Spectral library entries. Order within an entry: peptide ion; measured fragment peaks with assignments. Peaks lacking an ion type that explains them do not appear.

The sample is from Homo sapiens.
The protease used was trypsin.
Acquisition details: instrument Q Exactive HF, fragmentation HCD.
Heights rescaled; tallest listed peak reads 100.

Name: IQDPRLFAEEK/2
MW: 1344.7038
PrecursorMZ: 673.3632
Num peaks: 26
120.0811 14 imm F
129.1025 100 y1-H2O
130.0865 42 y1-NH3
147.1129 61 y1
225.1237 14 b2-NH3
242.1498 26 b2
258.1451 74 y2-H2O
276.1555 50 y2
357.1768 29 b3
387.1866 14 y3-H2O
476.2333 8 y4
486.7621 7 y8-NH3++
495.2756 67 y8++
514.3135 9 int PRLF
585.3506 18 int PRLFA
616.8171 6 y10++
714.3914 62 int PRLFAE
870.4775 9 b7
941.5163 8 b8
971.5311 12 y8-H2O
972.5130 20 y8-NH3
989.5419 95 y8
1042.5645 11 a9
1070.5623 41 b9
1104.5686 10 y9
1199.6041 18 b10
Probability: 99%